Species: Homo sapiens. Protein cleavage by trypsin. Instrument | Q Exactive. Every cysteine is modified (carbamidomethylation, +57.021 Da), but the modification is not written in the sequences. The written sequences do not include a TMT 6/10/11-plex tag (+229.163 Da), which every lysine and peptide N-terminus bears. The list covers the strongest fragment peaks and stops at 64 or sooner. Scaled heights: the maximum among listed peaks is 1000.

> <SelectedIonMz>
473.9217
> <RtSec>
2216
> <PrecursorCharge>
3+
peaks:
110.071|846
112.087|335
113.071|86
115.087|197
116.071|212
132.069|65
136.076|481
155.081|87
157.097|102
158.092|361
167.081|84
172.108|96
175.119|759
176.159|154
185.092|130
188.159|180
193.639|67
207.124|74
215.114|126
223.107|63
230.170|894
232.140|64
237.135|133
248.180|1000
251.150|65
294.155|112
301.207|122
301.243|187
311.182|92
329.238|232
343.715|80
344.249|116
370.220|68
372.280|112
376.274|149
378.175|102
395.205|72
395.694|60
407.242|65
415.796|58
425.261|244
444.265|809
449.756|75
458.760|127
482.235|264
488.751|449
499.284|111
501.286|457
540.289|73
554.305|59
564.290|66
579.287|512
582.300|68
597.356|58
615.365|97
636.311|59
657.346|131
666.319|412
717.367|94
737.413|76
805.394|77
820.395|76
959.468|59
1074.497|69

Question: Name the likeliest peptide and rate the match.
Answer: {"VDGPRSPSYGR": "secure"}

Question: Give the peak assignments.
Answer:
| m/z | ion |
|---|---|
| 175.12 | y1 |
| 232.14 | y2 |
| 395.21 | y3 |
| 482.24 | y4 |
| 579.29 | y5 |
| 666.32 | y6 |
| 488.75 | y9++ |
| 329.24 | b1 |
| 444.27 | b2 |
| 501.29 | b3 |
| 158.09 | y1-NH3 |
| 215.11 | y2-NH3 |
| 378.18 | y3-NH3 |
| 805.39 | y7-NH3 |
| 959.47 | y9-NH3 |
| 1074.50 | y10-NH3 |
| 737.41 | b5-NH3 |
| 301.24 | a1 |
| 155.08 | internal GP |
| 157.10 | internal SP-CO |
| 167.08 | internal SP-H2O |
| 185.09 | internal SP |
| 311.18 | internal GPR |
| 112.09 | Imm-R-NH3 |
| 136.08 | Imm-Y |
| 230.17 | intact tag |